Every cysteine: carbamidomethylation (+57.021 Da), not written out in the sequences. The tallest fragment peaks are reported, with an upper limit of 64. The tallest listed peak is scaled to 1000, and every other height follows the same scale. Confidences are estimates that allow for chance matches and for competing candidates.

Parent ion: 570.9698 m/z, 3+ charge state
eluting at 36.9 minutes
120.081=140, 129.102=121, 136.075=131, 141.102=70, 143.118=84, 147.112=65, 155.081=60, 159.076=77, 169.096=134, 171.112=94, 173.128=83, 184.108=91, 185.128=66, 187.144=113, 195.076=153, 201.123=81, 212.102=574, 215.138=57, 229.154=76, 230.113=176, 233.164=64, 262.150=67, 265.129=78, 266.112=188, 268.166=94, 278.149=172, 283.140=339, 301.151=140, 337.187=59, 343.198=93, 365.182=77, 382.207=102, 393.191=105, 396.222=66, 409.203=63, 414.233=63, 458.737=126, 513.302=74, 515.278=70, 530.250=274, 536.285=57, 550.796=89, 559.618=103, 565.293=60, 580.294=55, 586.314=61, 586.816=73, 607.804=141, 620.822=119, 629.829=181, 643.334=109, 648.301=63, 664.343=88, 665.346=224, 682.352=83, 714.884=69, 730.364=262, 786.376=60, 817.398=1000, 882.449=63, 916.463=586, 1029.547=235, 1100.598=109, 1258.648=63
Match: NPAVASAALVSSLHMSR
Match probability: 99%
PTMs: none | Formula: C72H123N23O23S | Share of listed intensity explained: 78% | Measured neutral mass: 1709.888 Da
Labelled peaks:
120.081=140 = ?, 129.102=121 = ?, 136.075=131 = ?, 141.102=70 = internal PA-CO, 143.118=84 = internal AV-CO, 147.112=65 = ?, 155.081=60 = ?, 159.076=77 = internal AS, 169.096=134 = internal PA, 171.112=94 = internal AV, 173.128=83 = internal SL-CO, 184.108=91 = a2, 185.128=66 = internal AL, 187.144=113 = ?, 195.076=153 = b2-NH3, 201.123=81 = internal SL, 212.102=574 = b2, 215.138=57 = ?, 229.154=76 = ?, 230.113=176 = internal ASA, 233.164=64 = ?, 262.150=67 = y2, 265.129=78 = b3-H2O, 266.112=188 = b3-NH3, 268.166=94 = internal PAV, 278.149=172 = ?, 283.140=339 = b3, 301.151=140 = internal ASAA, 337.187=59 = ?, 343.198=93 = internal SAAL, 365.182=77 = b4-NH3, 382.207=102 = b4, 393.191=105 = y3, 396.222=66 = ?, 409.203=63 = y7^2+, 414.233=63 = ?, 458.737=126 = y8^2+, 513.302=74 = ?, 515.278=70 = y9^2+, 530.250=274 = y4, 536.285=57 = ?, 550.796=89 = y10^2+, 559.618=103 = ?, 565.293=60 = precursor-NH3^3+, 580.294=55 = ?, 586.314=61 = y11^2+, 586.816=73 = y11^2+ isotope, 607.804=141 = ?, 620.822=119 = y12-H2O^2+, 629.829=181 = y12^2+, 643.334=109 = y5, 648.301=63 = ?, 664.343=88 = b8-H2O, 665.346=224 = y13^2+, 682.352=83 = b8, 714.884=69 = y14^2+, 730.364=262 = y6, 786.376=60 = ?, 817.398=1000 = y7, 882.449=63 = ?, 916.463=586 = y8, 1029.547=235 = y9, 1100.598=109 = ?, 1258.648=63 = y12

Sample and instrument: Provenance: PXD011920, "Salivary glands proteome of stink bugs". The enzyme used for digestion was trypsin. These spectra were measured on Q Exactive Plus.